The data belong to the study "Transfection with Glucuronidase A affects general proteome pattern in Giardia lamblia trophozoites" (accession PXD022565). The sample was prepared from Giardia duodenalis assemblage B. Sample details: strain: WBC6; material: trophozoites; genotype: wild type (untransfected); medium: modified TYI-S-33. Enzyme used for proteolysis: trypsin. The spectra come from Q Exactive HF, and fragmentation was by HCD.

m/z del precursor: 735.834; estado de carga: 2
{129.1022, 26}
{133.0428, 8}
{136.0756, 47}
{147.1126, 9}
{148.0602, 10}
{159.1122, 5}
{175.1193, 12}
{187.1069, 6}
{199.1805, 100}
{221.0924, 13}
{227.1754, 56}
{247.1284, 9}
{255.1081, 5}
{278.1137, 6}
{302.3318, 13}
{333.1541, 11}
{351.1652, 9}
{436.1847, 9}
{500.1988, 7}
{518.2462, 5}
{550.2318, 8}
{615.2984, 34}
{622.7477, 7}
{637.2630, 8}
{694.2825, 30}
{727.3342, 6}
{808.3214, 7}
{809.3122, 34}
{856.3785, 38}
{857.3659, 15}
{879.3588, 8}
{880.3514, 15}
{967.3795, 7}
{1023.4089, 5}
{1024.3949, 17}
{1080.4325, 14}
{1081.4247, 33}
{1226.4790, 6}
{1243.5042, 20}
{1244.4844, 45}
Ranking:
1. IIYGGSAN(+0.98)GSNC(+57.02)EK: almost certain, 98%
Modifications: deamidation on N8 and carbamidomethylation on C12
Molecular formula: C60H95N17O24S
Intensity explained: 67%
Cleavages seen: 11 of 13
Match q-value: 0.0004
Protein match: Triosephosphate isomerase (QR46_3913, A0A132NPZ5)
Observed mass: 1469.653 Da
Fragment assignments:
- 147.1126: y1
- 436.1847: y3
- 550.2318: y4
- 637.2630: y5
- 694.2825: y6
- 809.3122: y7
- 880.3514: y8
- 967.3795: y9
- 1024.3949: y10
- 1081.4247: y11
- 1244.4844: y12
- 622.7477: y12++
- 227.1754: b2
- 129.1022: y1-H2O
- 1226.4790: y12-H2O
- 199.1805: a2
- 221.0924: YG internal
- 278.1137: YGG internal
- 133.0428: immonium C(cam)
- 136.0756: immonium Y